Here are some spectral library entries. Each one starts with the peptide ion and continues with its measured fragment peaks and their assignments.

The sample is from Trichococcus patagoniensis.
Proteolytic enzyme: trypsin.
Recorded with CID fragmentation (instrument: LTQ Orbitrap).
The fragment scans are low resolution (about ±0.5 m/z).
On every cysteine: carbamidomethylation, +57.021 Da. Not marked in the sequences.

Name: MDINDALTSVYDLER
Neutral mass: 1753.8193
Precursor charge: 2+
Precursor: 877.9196
532.15 ... 75 y4
642.57 ... 33
714.14 ... 28
720.78 ... 32
738.41 ... 61
754.93 ... 35
755.94 ... 53
772.85 ... 70
786.65 ... 42
794.85 ... 39
810.36 ... 33
813.32 ... 1000
814.37 ... 251
826.86 ... 28
827.99 ... 32
838.03 ... 28
839.21 ... 38
859.54 ... 98
927.97 ... 40
969.72 ... 48
982.21 ... 44 y8
992.87 ... 44
1024.10 ... 43
1041.96 ... 87
1050.79 ... 31
1059.63 ... 31
1060.33 ... 46 b10
1074.30 ... 27
1095.33 ... 53 y9
1131.39 ... 28
1155.47 ... 47
1156.47 ... 37
1166.28 ... 57 y10
1202.18 ... 30
1223.35 ... 27 b11
1247.76 ... 41
1269.51 ... 39
1386.33 ... 32
1395.52 ... 27 y12
1580.26 ... 134 b14
How sure: almost certain

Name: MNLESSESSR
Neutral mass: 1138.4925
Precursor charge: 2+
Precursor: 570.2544
246.18 ... 437 b2
326.32 ... 156
349.28 ... 342 y3
358.67 ... 104
359.27 ... 165 b3
426.88 ... 142
459.38 ... 206
461.92 ... 180
470.48 ... 100
475.30 ... 107
478.08 ... 101 y4
485.38 ... 108
488.10 ... 250 b4
504.03 ... 172
507.85 ... 145
512.12 ... 177
520.02 ... 90
529.00 ... 183
530.66 ... 102
536.37 ... 166
539.36 ... 249
540.39 ... 116
542.41 ... 331
552.03 ... 838
552.94 ... 301
557.76 ... 279
561.21 ... 837 p-H2O²⁺
562.00 ... 133
565.46 ... 193 y5
627.10 ... 209
651.55 ... 109
652.27 ... 1000 y6
662.33 ... 128 b6
687.01 ... 95
710.71 ... 95
753.97 ... 88
755.98 ... 99
774.04 ... 236
781.36 ... 745 y7
894.34 ... 668 y8
How sure: almost certain

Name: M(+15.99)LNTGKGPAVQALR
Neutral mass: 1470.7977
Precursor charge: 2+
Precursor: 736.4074
305.73 ... 15
389.26 ... 38
430.90 ... 31
487.35 ... 30 y4
533.22 ... 16 b5
534.23 ... 14
544.23 ... 22
586.52 ... 22 y5
598.15 ... 25
606.34 ... 35 y12²⁺
680.22 ... 17
686.67 ... 23
691.09 ... 33
691.98 ... 17
694.78 ... 22
695.64 ... 55
696.29 ... 14
701.35 ... 35 b7-NH3
704.59 ... 1000
705.74 ... 40
707.19 ... 24
714.45 ... 16
717.91 ... 50
718.61 ... 135 b7
719.42 ... 42 b7 iso1
727.50 ... 169 p-H2O²⁺
728.42 ... 30
754.33 ... 42 y7
755.51 ... 16 y7 iso1
781.84 ... 14
811.28 ... 175 y8
812.32 ... 63 y8 iso1
939.69 ... 28 y9
985.61 ... 22 b10
996.59 ... 42 y10
1097.23 ... 34
1098.50 ... 18
1184.31 ... 15
1211.68 ... 16
1297.62 ... 14 b13
How sure: almost certain

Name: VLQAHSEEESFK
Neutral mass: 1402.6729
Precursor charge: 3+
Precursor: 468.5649
184.44 ... 15
185.06 ... 33 a2
212.35 ... 10
212.99 ... 62 b2
341.27 ... 13
397.90 ... 12
435.60 ... 11
450.24 ... 46
451.32 ... 11
455.65 ... 17
457.06 ... 17
458.94 ... 35
496.76 ... 16
514.51 ... 14
523.67 ... 15
532.07 ... 125 y9²⁺ or b5-NH3
532.90 ... 20
578.56 ... 28
579.79 ... 14
587.24 ... 289 y10-H2O²⁺
587.90 ... 221 y10-NH3²⁺
596.24 ... 1000 y10²⁺
597.71 ... 14
601.83 ... 17
639.30 ... 14
643.90 ... 25 y11-H2O²⁺
652.84 ... 314 y11²⁺
654.16 ... 10
854.93 ... 13
992.21 ... 13
How sure: almost certain